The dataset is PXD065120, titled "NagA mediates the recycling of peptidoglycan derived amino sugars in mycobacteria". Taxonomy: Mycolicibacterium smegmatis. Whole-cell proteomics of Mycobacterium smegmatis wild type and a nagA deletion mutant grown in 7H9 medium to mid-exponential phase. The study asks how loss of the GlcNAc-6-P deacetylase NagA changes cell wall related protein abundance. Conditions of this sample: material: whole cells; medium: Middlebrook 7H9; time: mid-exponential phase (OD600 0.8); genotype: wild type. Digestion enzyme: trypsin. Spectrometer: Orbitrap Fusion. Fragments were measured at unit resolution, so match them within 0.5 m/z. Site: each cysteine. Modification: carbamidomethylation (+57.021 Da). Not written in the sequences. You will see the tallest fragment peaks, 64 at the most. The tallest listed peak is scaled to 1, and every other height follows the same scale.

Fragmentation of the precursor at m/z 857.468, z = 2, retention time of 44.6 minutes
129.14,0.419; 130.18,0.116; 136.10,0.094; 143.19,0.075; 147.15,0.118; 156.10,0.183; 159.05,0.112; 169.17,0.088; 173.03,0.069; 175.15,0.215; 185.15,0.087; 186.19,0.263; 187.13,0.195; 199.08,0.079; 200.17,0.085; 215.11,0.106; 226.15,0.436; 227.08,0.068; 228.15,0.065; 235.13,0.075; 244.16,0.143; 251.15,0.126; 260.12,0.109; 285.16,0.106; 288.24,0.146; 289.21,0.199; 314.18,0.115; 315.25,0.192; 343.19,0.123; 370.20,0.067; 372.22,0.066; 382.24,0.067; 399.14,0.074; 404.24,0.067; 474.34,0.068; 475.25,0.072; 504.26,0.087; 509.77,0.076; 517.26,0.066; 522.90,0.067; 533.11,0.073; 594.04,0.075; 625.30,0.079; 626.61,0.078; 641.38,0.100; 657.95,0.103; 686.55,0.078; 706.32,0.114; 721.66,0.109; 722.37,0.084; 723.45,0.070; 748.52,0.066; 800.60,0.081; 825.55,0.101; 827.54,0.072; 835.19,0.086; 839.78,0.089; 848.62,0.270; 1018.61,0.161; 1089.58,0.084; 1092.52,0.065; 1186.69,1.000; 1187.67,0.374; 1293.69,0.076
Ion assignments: 175.15 y1, 404.24 y4, 475.25 y5, 1018.61 y10, 509.77 y10++, 1089.58 y11, 1186.69 y12, 594.04 y12++, 657.95 y13++, 686.55 y14++, 173.03 b2, 244.16 b3, 343.19 b4, 625.30 b7, 156.10 b2-NH3, 226.15 b3-H2O, 382.24 b5-H2O, 1293.69 b14-NH3, 372.22 a5, 315.25 a4 or y3-H2O, 848.62 precursor-H2O++, 1187.67 y12 iso1
Peptide: ATAVGKPAPEGFLAAASR, probability 99%
Modified residues: none; Chemical formula: C76H124N22O23; Calculated monoisotopic mass: 1712.9210 Da; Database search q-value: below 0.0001; From protein: HAD-superfamily hydrolase, subfamily IIA (MSMEI_0846, I7G2K2); Location: 184-201; Taxon: Mycolicibacterium smegmatis; Order not fixed by the main ion series: A1-T2, P9-L13, A15-S17